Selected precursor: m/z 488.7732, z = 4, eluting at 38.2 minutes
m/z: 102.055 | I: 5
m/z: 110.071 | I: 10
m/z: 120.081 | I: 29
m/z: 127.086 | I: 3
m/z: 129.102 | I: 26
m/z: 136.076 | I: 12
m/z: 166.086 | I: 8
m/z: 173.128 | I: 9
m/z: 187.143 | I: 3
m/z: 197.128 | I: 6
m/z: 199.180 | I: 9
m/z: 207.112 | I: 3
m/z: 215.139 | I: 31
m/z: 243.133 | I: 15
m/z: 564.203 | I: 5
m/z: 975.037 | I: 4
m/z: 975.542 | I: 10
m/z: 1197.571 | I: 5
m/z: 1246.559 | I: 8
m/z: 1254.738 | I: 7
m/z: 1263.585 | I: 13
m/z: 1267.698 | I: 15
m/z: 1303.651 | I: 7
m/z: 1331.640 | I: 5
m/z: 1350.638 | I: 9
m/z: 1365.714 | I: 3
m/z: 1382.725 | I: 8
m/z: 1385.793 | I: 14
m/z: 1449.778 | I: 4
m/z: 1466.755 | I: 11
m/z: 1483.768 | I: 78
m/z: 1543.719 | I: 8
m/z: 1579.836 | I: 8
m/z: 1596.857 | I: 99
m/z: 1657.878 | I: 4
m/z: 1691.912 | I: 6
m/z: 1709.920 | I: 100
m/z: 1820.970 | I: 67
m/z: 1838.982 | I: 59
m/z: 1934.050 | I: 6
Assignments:
imm E 102.055
imm F 120.081
y1 166.086
a2 215.139
b2 243.133
y11 1267.698
y12 1382.725
y13-NH3 1466.755
y13 1483.768
y14-NH3 1579.836
y14 1596.857
y16-H2O 1820.970
y16 1838.982
Hits:
  IEIITDRQSGKKRGFGF, 90%
Precursor error: -0.1 ppm
Explained intensity: 59%
From protein: Heterogeneous nuclear ribonucleoproteins A2/B1 (Hnrnpa2b1, O88569)

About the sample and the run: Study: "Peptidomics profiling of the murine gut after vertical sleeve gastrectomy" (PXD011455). Organism of origin: Mus musculus. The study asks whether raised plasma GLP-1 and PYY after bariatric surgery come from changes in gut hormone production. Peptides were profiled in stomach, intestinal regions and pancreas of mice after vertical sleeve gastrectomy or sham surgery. Sample conditions: extract: 80% acetonitrile supernatant, HLB solid phase extraction, reduced and alkylated peptides. Digestion enzyme: none used. Which instrument? Q Exactive.